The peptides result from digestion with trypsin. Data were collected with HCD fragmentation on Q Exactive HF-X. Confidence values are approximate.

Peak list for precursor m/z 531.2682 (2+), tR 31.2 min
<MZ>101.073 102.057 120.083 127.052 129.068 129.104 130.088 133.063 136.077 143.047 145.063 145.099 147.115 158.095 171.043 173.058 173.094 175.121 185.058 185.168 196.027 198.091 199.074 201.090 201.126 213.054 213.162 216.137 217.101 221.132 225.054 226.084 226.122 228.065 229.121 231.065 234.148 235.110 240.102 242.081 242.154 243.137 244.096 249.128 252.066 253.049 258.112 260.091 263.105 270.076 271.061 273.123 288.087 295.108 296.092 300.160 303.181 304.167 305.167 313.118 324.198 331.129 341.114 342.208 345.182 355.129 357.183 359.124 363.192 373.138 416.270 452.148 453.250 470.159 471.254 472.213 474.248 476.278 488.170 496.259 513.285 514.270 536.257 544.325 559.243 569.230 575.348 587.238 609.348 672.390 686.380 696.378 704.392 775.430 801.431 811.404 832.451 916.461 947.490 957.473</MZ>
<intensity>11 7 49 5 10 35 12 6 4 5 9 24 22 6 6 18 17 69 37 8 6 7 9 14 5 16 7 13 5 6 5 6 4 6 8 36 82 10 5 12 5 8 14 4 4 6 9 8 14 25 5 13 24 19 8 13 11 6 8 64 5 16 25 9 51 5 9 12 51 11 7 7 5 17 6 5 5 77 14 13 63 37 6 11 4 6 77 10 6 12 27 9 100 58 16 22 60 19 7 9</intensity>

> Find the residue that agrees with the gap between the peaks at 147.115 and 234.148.
The spacing comes out at 87.033. That corresponds to serine (S), residue mass 87.032.

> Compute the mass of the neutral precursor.
Computed: 1060.522 Da. Method: (m/z − 1.00728) × 2.

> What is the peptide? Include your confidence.
DNGAEVIESK (prob. 99%)

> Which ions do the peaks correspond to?
704.392 → y6
234.148 → y2
476.278 → y4
575.348 → y5
832.451 → y8
775.430 → y7
345.182 → y3-H2O
363.192 → y3
129.104 → y1-H2O
686.380 → y6-H2O
341.114 → b4-NH3
270.076 → b3-NH3
147.115 → y1
470.159 → b5-NH3
213.054 → b2-NH3
300.160 → int(AEV)
216.137 → y2-H2O
130.088 → y1-NH3
357.183 → int(GAEV)
342.208 → int(EVI)
258.112 → int(GAE)
102.057 → immonium E
471.254 → int(EVIE)
569.230 → b6-NH3
240.102 → int(GAE-H2O)
324.198 → int(EVI-H2O)

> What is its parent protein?
Small ribosomal subunit protein bS6 (rpsF, A0A2R8A4M3, Carnobacterium divergens), residues 35 to 44.

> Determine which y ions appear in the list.
y1, y2, y3, y4, y5, y6, y7 and y8.